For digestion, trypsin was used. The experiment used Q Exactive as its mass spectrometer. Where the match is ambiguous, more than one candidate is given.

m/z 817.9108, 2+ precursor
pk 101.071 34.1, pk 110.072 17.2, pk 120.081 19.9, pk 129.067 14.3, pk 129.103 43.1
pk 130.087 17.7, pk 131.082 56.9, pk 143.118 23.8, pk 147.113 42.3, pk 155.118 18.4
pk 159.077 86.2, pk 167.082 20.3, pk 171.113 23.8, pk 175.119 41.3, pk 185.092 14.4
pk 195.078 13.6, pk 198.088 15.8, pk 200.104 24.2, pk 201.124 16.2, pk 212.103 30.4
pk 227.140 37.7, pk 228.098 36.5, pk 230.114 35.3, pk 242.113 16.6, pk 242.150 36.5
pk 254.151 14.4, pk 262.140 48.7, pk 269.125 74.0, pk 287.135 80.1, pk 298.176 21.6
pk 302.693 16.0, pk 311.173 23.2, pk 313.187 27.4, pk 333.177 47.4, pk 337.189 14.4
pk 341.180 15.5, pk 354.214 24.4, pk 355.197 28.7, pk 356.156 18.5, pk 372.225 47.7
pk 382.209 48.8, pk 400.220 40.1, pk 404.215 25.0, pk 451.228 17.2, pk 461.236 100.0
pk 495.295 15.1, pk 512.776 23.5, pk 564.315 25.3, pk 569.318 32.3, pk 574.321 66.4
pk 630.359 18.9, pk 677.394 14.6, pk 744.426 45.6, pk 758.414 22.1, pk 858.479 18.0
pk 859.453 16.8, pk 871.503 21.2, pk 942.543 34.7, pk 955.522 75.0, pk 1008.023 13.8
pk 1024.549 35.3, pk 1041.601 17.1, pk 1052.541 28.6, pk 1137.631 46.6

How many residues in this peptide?
17 residues long.

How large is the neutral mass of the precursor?
The value is 1633.807 Da, the product of (m/z − 1.00728) and 2.

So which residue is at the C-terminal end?
K (lysine).

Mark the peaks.
y1 +K = 147.113; y2 +D = 262.140; y3 +A = 333.177; y4 +A = 404.215; y5 +G = 461.236; y6 +L = 574.321; y8 +GL = 744.426; y10 +PN = 955.522; b2 +SA = 159.077; b3 +A = 230.114; b4 +G = 287.135; b5 +L = 400.220; y1-H2O = 129.103; y1-NH3 = 130.087; y11-H3PO4 = 1024.549; y11-H3PO4++ = 512.776; y12-H3PO4 = 1137.631; y12-H3PO4++ = 569.318; b3-H2O = 212.103; b4-H2O = 269.125; b5-H2O = 382.209; b6-H2O = 495.295; a2 = 131.082; a5 = 372.225; int. AG-CO = 101.071; int. AG = 129.067; int. GL-CO = 143.118; int. GL = 171.113; int. AAG = 200.104; int. AGL = 242.150; int. AAGL = 313.187

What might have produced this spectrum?
1) SAAGLLS[Phospho]PNGLLGAADK 99%

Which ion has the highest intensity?
m/z 461.236 is due to y5, that is, the last 5 residues (GAADK), charge 1+.

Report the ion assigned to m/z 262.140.
m/z 262.140 is identified as y2, representing the last 2 residues (DK), charge 1+.